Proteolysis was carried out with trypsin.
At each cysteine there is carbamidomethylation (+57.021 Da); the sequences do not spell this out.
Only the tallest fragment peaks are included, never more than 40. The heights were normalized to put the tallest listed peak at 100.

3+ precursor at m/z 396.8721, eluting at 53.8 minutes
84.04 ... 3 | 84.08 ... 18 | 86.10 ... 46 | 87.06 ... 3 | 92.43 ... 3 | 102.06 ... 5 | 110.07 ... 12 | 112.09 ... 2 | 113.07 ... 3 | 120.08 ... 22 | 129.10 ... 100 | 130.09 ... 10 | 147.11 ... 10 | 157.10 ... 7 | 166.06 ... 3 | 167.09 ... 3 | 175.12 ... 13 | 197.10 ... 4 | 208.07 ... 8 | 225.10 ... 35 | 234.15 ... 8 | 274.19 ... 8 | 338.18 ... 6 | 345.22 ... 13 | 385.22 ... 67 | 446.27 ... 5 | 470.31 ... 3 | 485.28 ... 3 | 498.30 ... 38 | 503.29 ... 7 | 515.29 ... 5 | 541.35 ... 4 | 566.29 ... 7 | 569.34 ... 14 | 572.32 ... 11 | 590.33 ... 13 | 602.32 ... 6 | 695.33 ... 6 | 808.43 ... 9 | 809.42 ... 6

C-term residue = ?
Lysine, written K.

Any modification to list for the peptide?
The answer is no.

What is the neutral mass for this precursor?
1187.594 Da, found by subtracting 1.00728 from the m/z and multiplying the difference by 3.

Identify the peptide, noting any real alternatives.
1. GVSHLEANFSK [near certain]

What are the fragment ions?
{"129.10": "a2", "86.10": "Imm-L/I", "225.10": "int. SH", "120.08": "Imm-F", "84.08": "Imm-K-NH3", "110.07": "Imm-H", "130.09": "y1-NH3", "147.11": "y1", "808.43": "y7", "234.15": "y2", "566.29": "y5", "157.10": "b2", "338.18": "int. SHL", "695.33": "y6", "102.06": "Imm-E", "197.10": "int. SH-CO", "84.04": "Imm-E-H2O", "87.06": "Imm-N"}

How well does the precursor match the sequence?
Calculated m/z 396.8718 implies an error of +0.8 ppm.

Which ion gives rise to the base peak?
m/z 129.10, ion a2, the first 2 residues (GV), charge 1+, minus CO.

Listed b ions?
b2.

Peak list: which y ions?
y1, y2, y5, y6 and y7.